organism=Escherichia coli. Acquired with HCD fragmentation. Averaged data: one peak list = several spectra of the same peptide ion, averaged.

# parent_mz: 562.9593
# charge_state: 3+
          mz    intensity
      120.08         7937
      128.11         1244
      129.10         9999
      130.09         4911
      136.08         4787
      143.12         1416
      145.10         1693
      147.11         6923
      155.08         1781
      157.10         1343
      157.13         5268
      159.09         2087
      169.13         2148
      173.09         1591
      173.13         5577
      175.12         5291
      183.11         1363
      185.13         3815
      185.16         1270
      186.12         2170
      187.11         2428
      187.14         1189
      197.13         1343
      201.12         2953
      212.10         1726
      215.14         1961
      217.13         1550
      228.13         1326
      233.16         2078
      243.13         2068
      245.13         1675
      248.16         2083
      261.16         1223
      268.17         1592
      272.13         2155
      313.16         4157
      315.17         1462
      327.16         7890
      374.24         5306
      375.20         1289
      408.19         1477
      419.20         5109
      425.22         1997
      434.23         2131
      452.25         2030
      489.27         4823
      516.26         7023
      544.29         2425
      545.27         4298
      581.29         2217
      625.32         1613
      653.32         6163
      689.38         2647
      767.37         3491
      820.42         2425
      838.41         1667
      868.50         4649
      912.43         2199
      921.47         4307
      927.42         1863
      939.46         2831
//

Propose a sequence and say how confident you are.
RDFPHLTMSIN[+0.9840]GGIK (99%)

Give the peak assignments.
129.10 (y1-H2O); 120.08 (imm. F); 327.16 (b5^2); 516.26 (b4); 147.11 (y1); 653.32 (b5); 173.13 (int SI-CO); 374.24 (y4); 419.20 (b3); 130.09 (y1-NH3); 489.27 (y5); 921.47 (y9); 201.12 (int SI); 689.38 (y7); 820.42 (y8); 272.13 (b2); 434.23 (b7^2); 425.22 (b7-H2O^2); 215.14 (int LT); 245.13 (int FP); 625.32 (a5); 217.13 (int FP-CO); 183.11 (int SI-H2O); 197.13 (int LT-H2O); 228.13 (int GGI); 187.14 (int LT-CO)

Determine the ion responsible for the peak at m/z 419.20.
m/z 419.20 represents b3, namely the first 3 residues (RDF), charge 1+.

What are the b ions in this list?
b2, b3, b4, b5 and b7.